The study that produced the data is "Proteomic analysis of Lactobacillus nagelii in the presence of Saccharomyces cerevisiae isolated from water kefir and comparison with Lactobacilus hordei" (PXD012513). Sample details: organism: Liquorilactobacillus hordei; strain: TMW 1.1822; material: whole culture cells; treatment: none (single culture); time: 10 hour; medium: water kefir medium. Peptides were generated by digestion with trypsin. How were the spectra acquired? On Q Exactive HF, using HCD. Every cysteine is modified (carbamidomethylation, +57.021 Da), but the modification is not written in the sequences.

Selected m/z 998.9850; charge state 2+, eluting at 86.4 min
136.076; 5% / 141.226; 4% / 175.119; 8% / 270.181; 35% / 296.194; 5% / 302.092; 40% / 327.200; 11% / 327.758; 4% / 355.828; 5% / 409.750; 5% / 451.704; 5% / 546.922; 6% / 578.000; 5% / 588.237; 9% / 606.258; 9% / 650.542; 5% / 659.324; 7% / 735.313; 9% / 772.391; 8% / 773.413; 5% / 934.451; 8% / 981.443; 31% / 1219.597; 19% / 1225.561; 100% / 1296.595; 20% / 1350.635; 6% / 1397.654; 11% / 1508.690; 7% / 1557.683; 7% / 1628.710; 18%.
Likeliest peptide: IGVVACTAPFPATYEMNR (confidence 0.90)
Modifications: only the fixed ones
Elemental formula: C88H137N23O26S2
Theoretical neutral mass: 1995.9547 Da
Precursor error: +0.4 ppm
Explained intensity: 61%
Cleavages seen: 8 of 17
From protein: Multifunctional 2',3'-cyclic-nucleotide 2'-phosphodiesterase/5'-nucleotidase/3'-nucleotidase (BSQ49_08255, A0A3S6QQ33)
Location: 134-151
Taxon: Liquorilactobacillus hordei
Ion assignments: 175.119: y1 +R | 981.443: y8 | 1225.561: y10 +PF | 1296.595: y11 +A | 1397.654: y12 +T | 1557.683: y13 +C | 1628.710: y14 +A | 270.181: b3 +IGV | 772.391: b8 | 327.200: int. GVVA | 136.076: Y immonium